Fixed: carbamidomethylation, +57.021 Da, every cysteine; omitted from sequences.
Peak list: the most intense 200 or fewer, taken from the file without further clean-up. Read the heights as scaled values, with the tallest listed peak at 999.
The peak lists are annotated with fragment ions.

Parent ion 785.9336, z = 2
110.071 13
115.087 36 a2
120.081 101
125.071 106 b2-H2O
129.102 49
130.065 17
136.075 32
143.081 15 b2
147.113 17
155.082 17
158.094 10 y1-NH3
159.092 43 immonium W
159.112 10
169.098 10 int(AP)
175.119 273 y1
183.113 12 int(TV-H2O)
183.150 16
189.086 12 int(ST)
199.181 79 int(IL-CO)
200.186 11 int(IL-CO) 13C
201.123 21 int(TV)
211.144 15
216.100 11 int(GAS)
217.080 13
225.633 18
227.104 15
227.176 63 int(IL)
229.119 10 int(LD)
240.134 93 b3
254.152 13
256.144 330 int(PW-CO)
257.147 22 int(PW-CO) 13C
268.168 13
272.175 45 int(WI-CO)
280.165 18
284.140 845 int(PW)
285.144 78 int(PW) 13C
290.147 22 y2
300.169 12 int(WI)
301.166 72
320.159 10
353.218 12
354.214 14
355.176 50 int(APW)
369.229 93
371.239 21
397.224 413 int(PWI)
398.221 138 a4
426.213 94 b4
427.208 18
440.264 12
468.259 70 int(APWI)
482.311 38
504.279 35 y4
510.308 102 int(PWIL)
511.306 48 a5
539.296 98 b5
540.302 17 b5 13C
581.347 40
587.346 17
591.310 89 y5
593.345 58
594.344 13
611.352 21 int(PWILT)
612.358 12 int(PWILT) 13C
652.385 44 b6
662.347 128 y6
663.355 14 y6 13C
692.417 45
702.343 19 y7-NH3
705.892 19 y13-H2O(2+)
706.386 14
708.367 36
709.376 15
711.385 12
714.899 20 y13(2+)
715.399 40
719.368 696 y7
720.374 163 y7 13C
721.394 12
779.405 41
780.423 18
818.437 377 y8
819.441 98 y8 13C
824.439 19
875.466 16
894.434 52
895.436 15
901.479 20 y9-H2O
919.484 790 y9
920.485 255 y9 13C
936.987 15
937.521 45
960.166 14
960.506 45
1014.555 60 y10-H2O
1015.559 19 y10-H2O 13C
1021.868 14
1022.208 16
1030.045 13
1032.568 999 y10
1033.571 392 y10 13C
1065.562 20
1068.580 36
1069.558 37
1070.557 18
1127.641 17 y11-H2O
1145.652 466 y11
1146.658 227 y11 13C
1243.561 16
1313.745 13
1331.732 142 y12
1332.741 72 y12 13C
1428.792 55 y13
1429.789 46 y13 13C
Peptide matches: {"AAPWILTVGASTLDR": "firm, 99%"}
PTMs: none
Elemental formula: C71H115N19O21
Theoretical neutral mass: 1569.8515 Da
Mass error: +0.7 ppm
Matched intensity: 86%
Neutral mass: 1569.853 Da

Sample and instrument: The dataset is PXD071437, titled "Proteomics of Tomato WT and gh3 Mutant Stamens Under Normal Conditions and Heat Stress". In terms of species, the sample is from Solanum lycopersicum. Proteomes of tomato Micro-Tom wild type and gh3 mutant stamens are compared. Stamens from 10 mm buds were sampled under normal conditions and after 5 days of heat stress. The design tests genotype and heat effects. Sample conditions: strain: Micro-Tom; material: stamens from 10 mm floral buds. Digest: trypsin. Instrument for these spectra: Q Exactive.